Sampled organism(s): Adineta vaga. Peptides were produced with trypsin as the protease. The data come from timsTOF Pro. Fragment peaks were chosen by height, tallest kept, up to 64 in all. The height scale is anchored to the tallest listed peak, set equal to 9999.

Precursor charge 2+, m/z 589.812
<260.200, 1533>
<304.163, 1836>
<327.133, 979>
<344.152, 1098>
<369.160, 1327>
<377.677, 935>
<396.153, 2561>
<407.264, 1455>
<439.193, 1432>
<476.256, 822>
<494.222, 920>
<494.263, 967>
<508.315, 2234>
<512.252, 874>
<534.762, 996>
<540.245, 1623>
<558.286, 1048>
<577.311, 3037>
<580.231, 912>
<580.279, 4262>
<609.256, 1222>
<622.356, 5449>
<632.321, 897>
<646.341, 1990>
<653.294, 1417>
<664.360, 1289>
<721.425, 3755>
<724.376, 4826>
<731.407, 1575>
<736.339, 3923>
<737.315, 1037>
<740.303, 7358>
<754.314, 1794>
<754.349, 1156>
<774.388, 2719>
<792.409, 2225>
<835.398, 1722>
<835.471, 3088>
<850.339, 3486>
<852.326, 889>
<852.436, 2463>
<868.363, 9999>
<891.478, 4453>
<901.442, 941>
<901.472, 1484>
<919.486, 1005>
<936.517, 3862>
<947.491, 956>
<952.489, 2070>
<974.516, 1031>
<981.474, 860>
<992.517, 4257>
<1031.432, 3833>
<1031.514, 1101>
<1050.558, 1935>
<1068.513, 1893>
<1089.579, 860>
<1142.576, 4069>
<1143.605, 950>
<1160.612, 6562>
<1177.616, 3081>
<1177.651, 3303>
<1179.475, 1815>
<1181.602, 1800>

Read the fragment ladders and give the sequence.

The precursor, m/z 589.812 with charge state 2+, has neutral mass 1177.609 Da.

y ions, from the C-terminus, starting at water plus a proton (19.018):
y2 260.200: +241.182 = a gap that may be K + L/I (this step gives no order)
y3 407.264: +147.064 = F
y4 508.315: +101.051 = T
y5 622.356: +114.041 = N
y6 721.425: +99.069 = V
y7 835.471: +114.046 = N
y8 936.517: +101.046 = T
y9 1050.558: +114.041 = N
Whole peptide (MH+) minus the last y ion: 128.06 = Q

Result: QNTNVNTF<241.182>, incomplete where a mass is shown.

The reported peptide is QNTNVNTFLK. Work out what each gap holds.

The gap of 241.182 is LK, calculated 241.179.
Peptide mass: 1177.609 Da (calculated).

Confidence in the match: 0.99
Ions assigned:
y2+	260.20
b3-NH3+	327.13
b3+	344.15
y3+	407.26
y4+	508.32
b5-NH3+	540.25
y5+	622.36
b6-H2O+	653.29
y6+	721.43
b7-H2O+	754.35
y7+	835.47
y8-NH3+	919.49
y8+	936.52
y9+	1050.56